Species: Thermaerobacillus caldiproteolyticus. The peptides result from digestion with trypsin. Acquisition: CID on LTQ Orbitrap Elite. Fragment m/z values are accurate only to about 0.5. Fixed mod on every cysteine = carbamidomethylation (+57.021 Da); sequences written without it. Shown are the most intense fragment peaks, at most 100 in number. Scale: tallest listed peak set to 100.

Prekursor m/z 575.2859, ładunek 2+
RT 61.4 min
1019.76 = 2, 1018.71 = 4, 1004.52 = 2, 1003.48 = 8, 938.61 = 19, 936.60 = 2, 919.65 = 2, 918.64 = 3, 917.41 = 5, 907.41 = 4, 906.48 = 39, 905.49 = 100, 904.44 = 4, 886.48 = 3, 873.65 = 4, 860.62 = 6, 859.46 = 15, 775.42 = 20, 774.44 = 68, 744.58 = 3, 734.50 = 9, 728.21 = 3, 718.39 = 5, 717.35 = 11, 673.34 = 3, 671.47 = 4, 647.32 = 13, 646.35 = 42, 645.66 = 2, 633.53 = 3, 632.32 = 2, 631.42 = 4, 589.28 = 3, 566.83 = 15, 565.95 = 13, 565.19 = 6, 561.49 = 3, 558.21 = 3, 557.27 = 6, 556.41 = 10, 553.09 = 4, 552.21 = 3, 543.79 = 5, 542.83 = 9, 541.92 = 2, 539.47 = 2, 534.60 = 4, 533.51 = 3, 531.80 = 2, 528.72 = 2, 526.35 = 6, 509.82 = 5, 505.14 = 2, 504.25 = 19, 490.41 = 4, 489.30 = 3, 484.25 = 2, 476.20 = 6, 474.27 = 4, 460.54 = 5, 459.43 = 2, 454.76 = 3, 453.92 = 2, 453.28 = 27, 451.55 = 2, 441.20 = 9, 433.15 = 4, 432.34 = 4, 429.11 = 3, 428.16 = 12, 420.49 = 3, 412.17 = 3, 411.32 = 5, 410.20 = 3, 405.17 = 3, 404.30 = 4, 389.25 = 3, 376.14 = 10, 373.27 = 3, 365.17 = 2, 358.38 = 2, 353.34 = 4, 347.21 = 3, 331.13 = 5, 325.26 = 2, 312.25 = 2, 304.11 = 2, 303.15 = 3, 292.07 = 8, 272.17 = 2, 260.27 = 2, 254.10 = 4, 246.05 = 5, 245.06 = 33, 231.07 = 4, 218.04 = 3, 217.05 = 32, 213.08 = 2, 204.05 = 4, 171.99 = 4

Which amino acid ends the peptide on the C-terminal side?
Lysine (K)

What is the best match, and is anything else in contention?
MLMGAGDEVVK (prob. 99%)

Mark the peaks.
217.05,a2
245.06,b2
376.14,b3
453.28,y9^2
474.27,y4
504.25,b5
505.14,b5 isotope
589.28,y5
646.35,y6
647.32,y6 isotope
717.35,y7
718.39,y7 isotope
774.44,y8
775.42,y8 isotope
886.48,b9-H2O
904.44,b9
905.49,y9
906.48,y9 isotope
1003.48,b10
1004.52,b10 isotope

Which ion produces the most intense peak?
mz=905.49; ion=y9; description=the last 9 residues (MGAGDEVVK), charge 1+